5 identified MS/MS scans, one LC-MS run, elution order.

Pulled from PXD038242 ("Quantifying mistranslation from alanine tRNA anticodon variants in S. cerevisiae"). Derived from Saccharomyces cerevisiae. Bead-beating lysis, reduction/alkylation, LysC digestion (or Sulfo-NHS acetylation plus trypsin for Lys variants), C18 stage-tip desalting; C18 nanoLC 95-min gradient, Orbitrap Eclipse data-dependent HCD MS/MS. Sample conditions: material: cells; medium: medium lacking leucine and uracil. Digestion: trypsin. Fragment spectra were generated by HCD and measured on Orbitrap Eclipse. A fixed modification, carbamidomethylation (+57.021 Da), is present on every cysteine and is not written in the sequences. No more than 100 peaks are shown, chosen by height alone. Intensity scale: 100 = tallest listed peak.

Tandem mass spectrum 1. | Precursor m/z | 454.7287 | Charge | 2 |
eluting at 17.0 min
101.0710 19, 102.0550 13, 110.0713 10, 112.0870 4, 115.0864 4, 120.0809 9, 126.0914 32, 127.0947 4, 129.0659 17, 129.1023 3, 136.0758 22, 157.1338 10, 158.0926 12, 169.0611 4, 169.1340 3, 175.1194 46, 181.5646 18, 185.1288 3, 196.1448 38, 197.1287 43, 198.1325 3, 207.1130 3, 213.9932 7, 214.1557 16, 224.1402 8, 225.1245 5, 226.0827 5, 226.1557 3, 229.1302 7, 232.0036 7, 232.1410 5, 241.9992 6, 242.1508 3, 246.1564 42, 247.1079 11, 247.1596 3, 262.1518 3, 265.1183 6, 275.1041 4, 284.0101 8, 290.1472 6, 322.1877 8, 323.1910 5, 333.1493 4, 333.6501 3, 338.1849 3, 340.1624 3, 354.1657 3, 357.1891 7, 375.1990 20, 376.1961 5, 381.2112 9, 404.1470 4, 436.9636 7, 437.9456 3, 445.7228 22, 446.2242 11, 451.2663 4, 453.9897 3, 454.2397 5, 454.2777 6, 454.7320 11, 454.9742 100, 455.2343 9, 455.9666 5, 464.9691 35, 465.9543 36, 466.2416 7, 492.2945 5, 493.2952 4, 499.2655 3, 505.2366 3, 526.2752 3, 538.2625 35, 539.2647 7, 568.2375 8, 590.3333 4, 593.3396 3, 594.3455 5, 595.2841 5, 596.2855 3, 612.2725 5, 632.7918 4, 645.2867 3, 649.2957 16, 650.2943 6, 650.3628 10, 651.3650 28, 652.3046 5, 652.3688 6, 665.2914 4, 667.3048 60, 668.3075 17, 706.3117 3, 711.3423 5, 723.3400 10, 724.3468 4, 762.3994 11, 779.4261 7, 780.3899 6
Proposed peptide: QIEYEAR (0.99)
Assignments: 175.1194 = y1, 246.1564 = y2, 375.1990 = y3, 538.2625 = y4, 667.3048 = y5, 780.3899 = y6, 242.1508 = b2, 158.0926 = y1-NH3, 229.1302 = y2-NH3, 357.1891 = y3-H2O, 649.2957 = y5-H2O, 224.1402 = b2-H2O, 225.1245 = b2-NH3, 354.1657 = b3-NH3, 645.2867 = b5-H2O, 101.0710 = a1, 214.1557 = a2, 445.7228 = precursor-H2O++, 102.0550 = imm. E, 112.0870 = imm. R-NH3, 136.0758 = imm. Y, 247.1596 = y2 isotope, 446.2242 = precursor-H2O++ isotope, 539.2647 = y4 isotope, 650.2943 = y5-H2O isotope, 668.3075 = y5 isotope

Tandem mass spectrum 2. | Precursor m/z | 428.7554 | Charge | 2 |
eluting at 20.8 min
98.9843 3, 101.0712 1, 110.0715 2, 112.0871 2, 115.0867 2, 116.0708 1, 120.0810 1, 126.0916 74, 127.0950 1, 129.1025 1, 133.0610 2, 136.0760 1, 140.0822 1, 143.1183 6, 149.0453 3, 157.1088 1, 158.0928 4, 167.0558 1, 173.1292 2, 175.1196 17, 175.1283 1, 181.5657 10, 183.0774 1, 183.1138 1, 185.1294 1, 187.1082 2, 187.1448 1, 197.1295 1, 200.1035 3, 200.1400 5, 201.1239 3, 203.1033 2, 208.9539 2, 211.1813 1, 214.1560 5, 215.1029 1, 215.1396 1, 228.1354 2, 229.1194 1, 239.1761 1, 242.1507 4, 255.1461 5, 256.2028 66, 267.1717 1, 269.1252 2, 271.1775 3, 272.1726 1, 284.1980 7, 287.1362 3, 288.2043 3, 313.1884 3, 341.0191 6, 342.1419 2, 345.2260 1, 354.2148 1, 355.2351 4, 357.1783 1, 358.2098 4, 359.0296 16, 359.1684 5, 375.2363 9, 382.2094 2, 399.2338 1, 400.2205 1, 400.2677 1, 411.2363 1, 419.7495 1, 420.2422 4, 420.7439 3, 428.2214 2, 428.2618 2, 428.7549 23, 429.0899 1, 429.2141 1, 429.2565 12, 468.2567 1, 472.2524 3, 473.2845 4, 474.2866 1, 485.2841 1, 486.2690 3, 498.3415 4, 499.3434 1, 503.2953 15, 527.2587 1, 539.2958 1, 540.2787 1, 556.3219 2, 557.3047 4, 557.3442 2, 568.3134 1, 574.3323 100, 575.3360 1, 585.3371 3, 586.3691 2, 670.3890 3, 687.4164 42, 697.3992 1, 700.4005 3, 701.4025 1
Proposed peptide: RSDLLPR (0.90)
Assignments: 175.1196 = y1, 272.1726 = y2, 498.3415 = y4, 700.4005 = y6, 359.1684 = b3, 472.2524 = b4, 585.3371 = b5, 157.1088 = y1-H2O, 158.0928 = y1-NH3, 255.1461 = y2-NH3, 342.1419 = b3-NH3, 568.3134 = b5-NH3, 557.3442 = a5, 419.7495 = precursor-H2O++, 420.2422 = precursor-NH3++, 428.7549 = precursor++, 112.0871 = imm. R-NH3, 420.7439 = precursor-NH3++ isotope, 429.2565 = precursor++ isotope, 499.3434 = y4 isotope, 701.4025 = y6 isotope

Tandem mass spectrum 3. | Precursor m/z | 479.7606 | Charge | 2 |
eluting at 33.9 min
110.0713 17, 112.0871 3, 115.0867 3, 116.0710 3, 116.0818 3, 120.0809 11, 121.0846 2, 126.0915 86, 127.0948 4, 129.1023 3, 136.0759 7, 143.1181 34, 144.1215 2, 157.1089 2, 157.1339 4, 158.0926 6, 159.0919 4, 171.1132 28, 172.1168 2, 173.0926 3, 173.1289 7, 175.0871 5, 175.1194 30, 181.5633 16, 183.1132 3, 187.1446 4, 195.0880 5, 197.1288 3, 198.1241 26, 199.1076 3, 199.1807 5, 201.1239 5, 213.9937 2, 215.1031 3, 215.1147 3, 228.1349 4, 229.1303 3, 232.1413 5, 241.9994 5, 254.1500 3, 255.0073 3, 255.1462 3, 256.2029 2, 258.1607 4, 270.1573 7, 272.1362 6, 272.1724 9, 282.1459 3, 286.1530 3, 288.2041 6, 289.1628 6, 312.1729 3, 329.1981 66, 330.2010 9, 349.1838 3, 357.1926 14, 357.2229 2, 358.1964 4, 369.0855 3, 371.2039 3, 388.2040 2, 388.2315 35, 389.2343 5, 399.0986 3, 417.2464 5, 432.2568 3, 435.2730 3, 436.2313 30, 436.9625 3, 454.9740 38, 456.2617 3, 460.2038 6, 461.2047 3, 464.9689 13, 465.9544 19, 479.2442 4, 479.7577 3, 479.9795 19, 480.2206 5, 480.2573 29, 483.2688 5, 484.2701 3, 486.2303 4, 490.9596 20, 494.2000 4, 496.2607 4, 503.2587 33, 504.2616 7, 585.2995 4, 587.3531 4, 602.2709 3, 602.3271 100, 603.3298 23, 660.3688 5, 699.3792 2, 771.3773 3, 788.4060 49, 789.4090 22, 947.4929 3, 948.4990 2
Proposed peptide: K[Acetyl]WVDVNR (0.98)
Assignments: 175.1194 = y1, 289.1628 = y2, 388.2315 = y3, 503.2587 = y4, 602.3271 = y5, 788.4060 = y6, 357.1926 = b2, 456.2617 = b3, 157.1089 = y1-H2O, 158.0926 = y1-NH3, 272.1362 = y2-NH3, 371.2039 = y3-NH3, 486.2303 = y4-NH3, 585.2995 = y5-NH3, 771.3773 = y6-NH3, 143.1181 = a1, 329.1981 = a2, 479.7577 = precursor++, 215.1031 = VD internal, 112.0871 = imm. R-NH3, 126.0915 = imm. K(ac)-NH3, 159.0919 = imm. W, 127.0948 = imm. K(ac)-NH3 isotope, 144.1215 = a1 isotope, 330.2010 = a2 isotope, 358.1964 = b2 isotope, 389.2343 = y3 isotope, 504.2616 = y4 isotope, 603.3298 = y5 isotope, 789.4090 = y6 isotope

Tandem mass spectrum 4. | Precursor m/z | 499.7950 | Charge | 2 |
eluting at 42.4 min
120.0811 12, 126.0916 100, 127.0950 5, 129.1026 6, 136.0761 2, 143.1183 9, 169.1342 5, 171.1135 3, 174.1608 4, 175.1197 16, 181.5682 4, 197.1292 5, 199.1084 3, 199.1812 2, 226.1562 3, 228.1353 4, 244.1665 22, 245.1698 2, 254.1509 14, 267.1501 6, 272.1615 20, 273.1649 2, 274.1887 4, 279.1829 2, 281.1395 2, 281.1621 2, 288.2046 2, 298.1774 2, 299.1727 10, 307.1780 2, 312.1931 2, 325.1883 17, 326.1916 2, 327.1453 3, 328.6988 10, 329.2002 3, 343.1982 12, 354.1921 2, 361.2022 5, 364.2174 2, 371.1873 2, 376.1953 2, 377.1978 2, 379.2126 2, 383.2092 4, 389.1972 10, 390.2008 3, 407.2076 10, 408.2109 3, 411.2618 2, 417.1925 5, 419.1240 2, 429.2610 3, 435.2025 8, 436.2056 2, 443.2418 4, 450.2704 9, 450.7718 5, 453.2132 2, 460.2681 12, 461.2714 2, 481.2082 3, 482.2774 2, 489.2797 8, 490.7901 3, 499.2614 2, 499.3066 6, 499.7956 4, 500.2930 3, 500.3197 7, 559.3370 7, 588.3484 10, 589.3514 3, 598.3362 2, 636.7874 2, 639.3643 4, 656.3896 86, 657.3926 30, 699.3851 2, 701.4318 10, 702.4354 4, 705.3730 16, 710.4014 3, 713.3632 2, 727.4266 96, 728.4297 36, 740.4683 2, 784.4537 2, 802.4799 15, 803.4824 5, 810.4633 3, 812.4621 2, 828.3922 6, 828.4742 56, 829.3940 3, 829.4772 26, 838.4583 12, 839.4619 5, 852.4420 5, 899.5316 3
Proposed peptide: K[Acetyl]TAPVWVR (0.99)
Assignments: 175.1197 = y1, 274.1887 = y2, 460.2681 = y3, 559.3370 = y4, 656.3896 = y5, 328.6988 = y5++, 727.4266 = y6, 364.2174 = y6++, 828.4742 = y7, 272.1615 = b2, 343.1982 = b3, 443.2418 = y3-NH3, 639.3643 = y5-NH3, 710.4014 = y6-NH3, 810.4633 = y7-H2O, 254.1509 = b2-H2O, 325.1883 = b3-H2O, 143.1183 = a1, 244.1665 = a2, 490.7901 = precursor-H2O++, 499.7956 = precursor++, 169.1342 = PV-CO internal, 197.1292 = PV internal, 383.2092 = PVW internal, 482.2774 = PVWV internal, 126.0916 = imm. K(ac)-NH3, 127.0950 = imm. K(ac)-NH3 isotope, 245.1698 = a2 isotope, 273.1649 = b2 isotope, 326.1916 = b3-H2O isotope, 329.2002 = y5++ isotope, 461.2714 = y3 isotope, 500.2930 = precursor++ isotope, 657.3926 = y5 isotope, 728.4297 = y6 isotope, 829.4772 = y7 isotope

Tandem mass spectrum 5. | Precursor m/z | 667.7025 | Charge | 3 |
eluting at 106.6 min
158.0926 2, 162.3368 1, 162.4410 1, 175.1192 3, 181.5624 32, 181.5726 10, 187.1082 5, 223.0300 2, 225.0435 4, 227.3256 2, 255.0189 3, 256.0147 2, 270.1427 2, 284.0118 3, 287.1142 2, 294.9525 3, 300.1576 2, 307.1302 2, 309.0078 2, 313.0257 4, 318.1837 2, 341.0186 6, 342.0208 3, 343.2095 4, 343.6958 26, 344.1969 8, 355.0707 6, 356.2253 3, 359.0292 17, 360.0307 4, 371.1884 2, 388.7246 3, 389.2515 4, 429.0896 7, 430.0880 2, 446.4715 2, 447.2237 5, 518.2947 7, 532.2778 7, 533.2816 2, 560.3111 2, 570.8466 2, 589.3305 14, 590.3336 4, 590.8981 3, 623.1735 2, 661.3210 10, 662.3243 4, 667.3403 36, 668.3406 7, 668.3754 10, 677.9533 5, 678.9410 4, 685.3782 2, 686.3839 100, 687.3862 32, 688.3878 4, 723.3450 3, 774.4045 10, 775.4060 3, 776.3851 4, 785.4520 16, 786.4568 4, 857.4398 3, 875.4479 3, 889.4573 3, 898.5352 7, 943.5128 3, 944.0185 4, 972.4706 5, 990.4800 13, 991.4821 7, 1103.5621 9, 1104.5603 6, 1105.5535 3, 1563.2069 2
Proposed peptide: DVFK[Acetyl]EITDLLVPAELTR (0.95) or [Acetyl]-DVFKEITDLLVPAELTR (0.05)
Assignments, taking the likeliest candidate: 175.1192 = y1, 389.2515 = y3, 518.2947 = y4, 589.3305 = y5, 686.3839 = y6, 343.6958 = y6++, 785.4520 = y7, 898.5352 = y8, 532.2778 = b4, 661.3210 = b5, 774.4045 = b6, 875.4479 = b7, 990.4800 = b8, 1103.5621 = b9, 158.0926 = y1-NH3, 857.4398 = b7-H2O, 972.4706 = b8-H2O, 187.1082 = a2, 300.1576 = K[Acetyl]E internal, 318.1837 = FK[Acetyl] internal, 447.2237 = FK[Acetyl]E internal, 560.3111 = FK[Acetyl]EI internal, 344.1969 = y6++ isotope, 533.2816 = b4 isotope, 590.3336 = y5 isotope, 662.3243 = b5 isotope, 687.3862 = y6 isotope, 688.3878 = y6 2nd isotope, 775.4060 = b6 isotope, 786.4568 = y7 isotope, 991.4821 = b8 isotope, 1104.5603 = b9 isotope